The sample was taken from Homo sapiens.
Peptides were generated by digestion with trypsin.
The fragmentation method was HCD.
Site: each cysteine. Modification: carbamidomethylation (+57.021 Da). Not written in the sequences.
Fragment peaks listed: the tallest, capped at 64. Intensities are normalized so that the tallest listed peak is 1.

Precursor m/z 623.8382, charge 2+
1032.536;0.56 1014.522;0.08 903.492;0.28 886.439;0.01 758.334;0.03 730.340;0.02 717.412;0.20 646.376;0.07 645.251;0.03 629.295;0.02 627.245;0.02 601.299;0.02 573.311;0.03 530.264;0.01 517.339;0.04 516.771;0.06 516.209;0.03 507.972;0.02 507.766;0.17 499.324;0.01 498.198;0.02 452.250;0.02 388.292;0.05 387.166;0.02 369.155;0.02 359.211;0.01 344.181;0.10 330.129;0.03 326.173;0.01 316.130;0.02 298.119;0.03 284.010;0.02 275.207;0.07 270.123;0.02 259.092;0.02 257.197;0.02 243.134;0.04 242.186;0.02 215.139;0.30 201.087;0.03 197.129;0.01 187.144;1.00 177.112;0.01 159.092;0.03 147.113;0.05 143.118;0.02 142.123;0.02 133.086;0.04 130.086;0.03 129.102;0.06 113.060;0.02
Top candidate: TIEWAEEIKK
Match confidence: 99%
Error: +1.1 ppm
Matched intensity: 92%
Protein match: Ubiquitin-associated protein 1 (UBAP1, Q9NZ09)
Residues: 62-71
Taxon: Homo sapiens
Stretches of unproven order: none
Fragment matches: a(2) = 187.14 | y(8) = 1032.54 | b(2) = 215.14 | y(7) = 903.49 | y(6) = 717.41 | y(8)-H2O++ = 507.77 | b(3) = 344.18 | y(8)-H2O = 1014.52 | y(2) = 275.21 | y(5) = 646.38 | y(1)-H2O = 129.10 | y(8)++ = 516.77 | y(3) = 388.29 | y(1) = 147.11 | y(4) = 517.34 | int IE = 243.13 | int EW-H2O = 298.12 | int EWAE = 516.21 | int AEE = 330.13 | imm. W = 159.09 | int AE = 201.09 | y(9)++ = 573.31 | y(1)-NH3 = 130.09 | int IK = 242.19 | int EWA-H2O = 369.16 | y(7)++ = 452.25 | int EE = 259.09 | y(2)-H2O = 257.20 | int EW = 316.13 | int EWA = 387.17 | b(6) = 730.34 | b(5) = 601.30 | b(4) = 530.26 | b(3)-H2O = 326.17 | y(6)++ = 359.21 | y(4)-H2O = 499.32 | b(2)-H2O = 197.13